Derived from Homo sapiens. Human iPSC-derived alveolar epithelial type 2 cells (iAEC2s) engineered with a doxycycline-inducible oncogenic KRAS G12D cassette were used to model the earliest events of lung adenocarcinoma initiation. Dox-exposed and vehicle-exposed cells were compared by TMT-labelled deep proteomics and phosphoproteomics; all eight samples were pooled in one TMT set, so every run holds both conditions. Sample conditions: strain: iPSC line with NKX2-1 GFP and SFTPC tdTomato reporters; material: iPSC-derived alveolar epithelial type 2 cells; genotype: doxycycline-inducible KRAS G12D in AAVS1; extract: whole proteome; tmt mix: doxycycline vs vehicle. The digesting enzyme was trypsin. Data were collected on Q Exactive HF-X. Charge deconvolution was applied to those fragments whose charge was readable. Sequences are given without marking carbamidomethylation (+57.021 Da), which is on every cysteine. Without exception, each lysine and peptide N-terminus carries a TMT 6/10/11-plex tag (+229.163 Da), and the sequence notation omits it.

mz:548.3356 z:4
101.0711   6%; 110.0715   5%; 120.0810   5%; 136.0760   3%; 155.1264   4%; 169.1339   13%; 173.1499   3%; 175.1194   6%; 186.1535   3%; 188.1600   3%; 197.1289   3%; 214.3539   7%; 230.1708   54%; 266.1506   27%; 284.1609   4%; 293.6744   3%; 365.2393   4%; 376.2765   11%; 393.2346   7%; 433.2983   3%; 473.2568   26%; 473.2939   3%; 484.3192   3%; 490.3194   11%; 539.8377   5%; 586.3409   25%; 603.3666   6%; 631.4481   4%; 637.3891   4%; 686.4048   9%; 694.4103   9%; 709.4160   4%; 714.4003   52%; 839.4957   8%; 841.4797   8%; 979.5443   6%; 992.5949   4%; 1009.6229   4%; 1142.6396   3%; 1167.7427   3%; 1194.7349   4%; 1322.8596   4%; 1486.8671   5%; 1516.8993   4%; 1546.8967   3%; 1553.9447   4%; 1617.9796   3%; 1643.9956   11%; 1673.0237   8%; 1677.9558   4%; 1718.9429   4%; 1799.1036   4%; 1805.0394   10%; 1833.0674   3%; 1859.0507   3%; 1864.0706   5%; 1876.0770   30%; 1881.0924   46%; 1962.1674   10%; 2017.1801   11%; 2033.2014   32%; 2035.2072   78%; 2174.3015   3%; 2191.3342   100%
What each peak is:
230.1708  intact tag
376.2765  y_1
490.3194  y_3
694.4103  y_5
841.4797  y_6
393.2346  b_1
101.0711  imm. Q
120.0810  imm. F
1553.9447  b_7
992.5949  b_4
637.3891  y_4
365.2393  a_1
433.2983  y_2
473.2939  y_3-17
136.0760  imm. Y
Proposed sequence: YKNQKFGFGGK
Assignment confidence: highly likely
Alternatives: none close
Modified residues: only the fixed ones; Elemental formula: C92[13C]16H168N20[15N]4O23; Calculated monoisotopic mass: 2189.3132 Da; Intensity explained: 18%; Bonds covered: 8 of 10; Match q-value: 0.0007; From protein: Probable rRNA-processing protein EBP2 (EBNA1BP2, Q99848); Protein positions: 243-253; Taxon: Homo sapiens; Observed mass: 2189.313 Da